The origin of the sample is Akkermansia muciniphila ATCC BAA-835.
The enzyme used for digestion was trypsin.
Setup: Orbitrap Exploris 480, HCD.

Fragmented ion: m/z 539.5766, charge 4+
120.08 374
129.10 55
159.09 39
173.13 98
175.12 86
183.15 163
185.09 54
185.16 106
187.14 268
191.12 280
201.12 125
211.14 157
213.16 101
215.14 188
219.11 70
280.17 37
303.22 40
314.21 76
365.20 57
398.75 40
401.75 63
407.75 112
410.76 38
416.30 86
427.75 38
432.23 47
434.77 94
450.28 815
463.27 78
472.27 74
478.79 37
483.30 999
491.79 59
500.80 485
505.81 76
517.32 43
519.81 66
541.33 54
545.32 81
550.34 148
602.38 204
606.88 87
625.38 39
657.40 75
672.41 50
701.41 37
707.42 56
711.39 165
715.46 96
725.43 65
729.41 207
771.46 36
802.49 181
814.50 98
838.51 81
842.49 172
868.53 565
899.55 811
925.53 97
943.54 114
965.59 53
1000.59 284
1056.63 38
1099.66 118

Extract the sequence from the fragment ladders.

Neutral precursor mass: 2154.277 Da, from m/z 539.5766 at charge 4+.

Start at 19.018 (water plus a proton) and follow the y series from the C-terminus:
y1 175.12: +156.10 = R
y2 303.22: +128.10 = K
y3 416.30: +113.08 = L/I
y4 602.38: +186.08 = W
y5 715.46: +113.08 = L/I
y6 802.49: +87.03 = S
y7 899.55: +97.06 = P
y8 1000.59: +101.04 = T
y9 1099.66: +99.07 = V
MH+ minus the last y ion: 1055.62 = residues left unassigned

b ladder, read from the N-terminal end, beginning with a proton (1.007):
b2 219.11: +218.10 = a gap, perhaps A + F
b4 432.23: +213.12 = a gap, perhaps G + R, or N + V
b5 545.32: +113.09 = L/I
b7 729.41: +184.09 = a gap, perhaps P + S
b8 842.49: +113.08 = L/I
b9 943.54: +101.05 = T

b 943.54 plus y 1099.66 differs from the neutral mass plus two protons by 113.09 = L/I

So far the sequence reads (218.10 Da)(213.12 Da)L(184.09 Da)LTLVTPSLWLKR, with masses in place of the unread parts. I and L are not distinguished.

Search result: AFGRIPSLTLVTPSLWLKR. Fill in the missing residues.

218.10 = AF (calculated 218.106)
213.12 = GR (calculated 213.123)
184.09 = PS (calculated 184.085)
Whole peptide: calculated 2154.268 Da, measured 2154.277.

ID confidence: 99%
Peak annotations: {"175.12": "y1", "303.22": "y2", "416.30": "y3", "602.38": "y4", "715.46": "y5", "802.49": "y6", "401.75": "y6++", "899.55": "y7", "450.28": "y7++", "1000.59": "y8", "500.80": "y8++", "1099.66": "y9", "550.34": "y9++", "606.88": "y10++", "657.40": "y11++", "219.11": "b2", "432.23": "b4", "545.32": "b5", "729.41": "b7", "365.20": "b7++", "842.49": "b8", "943.54": "b9", "472.27": "b9++", "491.79": "y8-H2O++", "541.33": "y9-H2O++", "711.39": "b7-H2O", "925.53": "b9-H2O", "463.27": "b9-H2O++", "191.12": "a2", "517.32": "a5", "701.41": "a7", "814.50": "a8", "173.13": "SL-CO internal", "183.15": "IP-CO internal", "185.09": "PS internal", "185.16": "LV-CO internal", "187.14": "LT-CO internal", "201.12": "SL internal", "211.14": "IP internal", "213.16": "LV internal", "215.14": "LT internal", "314.21": "TLV internal", "725.43": "PSLWLK internal", "120.08": "Imm-F", "159.09": "Imm-W"}